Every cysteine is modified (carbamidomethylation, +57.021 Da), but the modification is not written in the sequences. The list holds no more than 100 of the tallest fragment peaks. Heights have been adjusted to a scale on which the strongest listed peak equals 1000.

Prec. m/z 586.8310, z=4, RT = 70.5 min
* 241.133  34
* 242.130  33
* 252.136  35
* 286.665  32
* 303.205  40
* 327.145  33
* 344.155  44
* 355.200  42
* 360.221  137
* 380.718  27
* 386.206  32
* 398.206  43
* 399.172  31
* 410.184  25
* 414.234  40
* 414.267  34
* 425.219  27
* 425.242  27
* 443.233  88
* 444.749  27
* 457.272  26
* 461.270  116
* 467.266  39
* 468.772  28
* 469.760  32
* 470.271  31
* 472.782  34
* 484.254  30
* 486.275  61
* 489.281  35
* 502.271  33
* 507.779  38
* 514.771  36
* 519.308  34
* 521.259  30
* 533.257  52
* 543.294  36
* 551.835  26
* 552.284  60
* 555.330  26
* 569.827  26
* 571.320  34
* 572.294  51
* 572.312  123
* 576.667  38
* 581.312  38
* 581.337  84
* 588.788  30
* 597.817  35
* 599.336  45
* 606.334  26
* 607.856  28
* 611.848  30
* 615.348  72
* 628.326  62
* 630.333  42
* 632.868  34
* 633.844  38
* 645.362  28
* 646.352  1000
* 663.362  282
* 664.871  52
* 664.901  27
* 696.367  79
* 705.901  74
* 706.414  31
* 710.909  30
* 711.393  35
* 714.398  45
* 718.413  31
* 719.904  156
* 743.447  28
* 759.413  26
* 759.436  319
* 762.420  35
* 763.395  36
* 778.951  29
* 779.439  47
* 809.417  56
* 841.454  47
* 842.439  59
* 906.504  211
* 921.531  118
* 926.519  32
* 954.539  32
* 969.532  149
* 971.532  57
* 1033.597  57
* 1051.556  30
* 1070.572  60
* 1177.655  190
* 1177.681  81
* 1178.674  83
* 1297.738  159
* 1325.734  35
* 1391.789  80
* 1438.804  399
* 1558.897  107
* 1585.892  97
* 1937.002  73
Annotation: y3 +VGK 303.205; y4 +G 360.221; y5 +T 461.270; y7 +GQ 646.352; y8 +L 759.436; y9 +F 906.504; b7 696.367; b9 +KP 921.531; b12 +IGS 1178.674; b13 +F 1325.734; b13^2 663.362; b14 +I 1438.804; b14^2 719.904; b15 +F 1585.892; b21^3 714.398; y6-H2O 571.320; y6-NH3 572.312; y9-H2O^2 444.749; b5-H2O 467.266; b12-NH3^2 581.312; b14-H2O^2 710.909; b14-NH3^2 711.393; b16-NH3^2 841.454; int(GQTG) 344.155; int(PIGS) 355.200; int(QTGV) 386.206; int(GLKD) 414.234; int(PIGSFI) 615.348
Best match: AGLKDPNKPIGSFIFLGQTGVGK (99%)
Elemental formula: C108H174N28O30 | Calculated monoisotopic mass: 2343.2951 Da | Mass error: -0.1 ppm | Matched intensity: 53% | Cleavages seen: 11 of 22 | Order not fixed by the main ion series: A1-N7, K8-P9, I10-S12, G17-Q18, G22-K23

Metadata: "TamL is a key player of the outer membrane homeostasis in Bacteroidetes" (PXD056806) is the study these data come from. The sample originates from Flavobacterium johnsoniae. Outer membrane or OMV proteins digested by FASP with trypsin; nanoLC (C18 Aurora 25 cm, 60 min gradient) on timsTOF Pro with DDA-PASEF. Conditions of this sample: medium: CYE medium. Enzyme used for proteolysis: trypsin. Measured on timsTOF Pro.